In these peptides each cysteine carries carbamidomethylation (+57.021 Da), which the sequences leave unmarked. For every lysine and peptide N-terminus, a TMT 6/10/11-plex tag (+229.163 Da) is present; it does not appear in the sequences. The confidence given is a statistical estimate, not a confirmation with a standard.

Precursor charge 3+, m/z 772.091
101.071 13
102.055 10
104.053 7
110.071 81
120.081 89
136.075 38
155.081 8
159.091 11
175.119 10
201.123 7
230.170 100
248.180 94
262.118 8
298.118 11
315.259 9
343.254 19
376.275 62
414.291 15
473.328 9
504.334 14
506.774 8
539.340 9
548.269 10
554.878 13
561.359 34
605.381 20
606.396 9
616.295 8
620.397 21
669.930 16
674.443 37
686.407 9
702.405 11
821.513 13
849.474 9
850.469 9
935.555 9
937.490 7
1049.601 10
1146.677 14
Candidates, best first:
  IAFIFNNLSQSNMTQK (near certain)
Explained intensity: 52%; Bonds covered: 12 of 15; From protein: CCR4-NOT transcription complex subunit 1 (Cnot1, Q6ZQ08); Protein positions: 1098-1113; Taxon: Mus musculus; Precursor neutral mass: 2313.251 Da
Peak labels: 101.071 immonium Q, 104.053 immonium M, 120.081 immonium F, 230.170 intact tag, 315.259 a1, 343.254 b1, 376.275 y1, 414.291 b2, 504.334 y2, 561.359 b3, 605.381 y3, 674.443 b4, 821.513 b5, 850.469 y5, 935.555 b6, 937.490 y6, 1049.601 b7

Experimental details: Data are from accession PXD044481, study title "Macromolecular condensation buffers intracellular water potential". Organism: Mus musculus. Conditions of this sample: material: primary lung fibroblasts; tmt channels: control, hypoosmotic, hyperosmotic, low temperature, high temperature (duplicates) mixed in one run. The proteins underwent trypsin digestion. Fragment spectra were generated by HCD and measured on Q Exactive.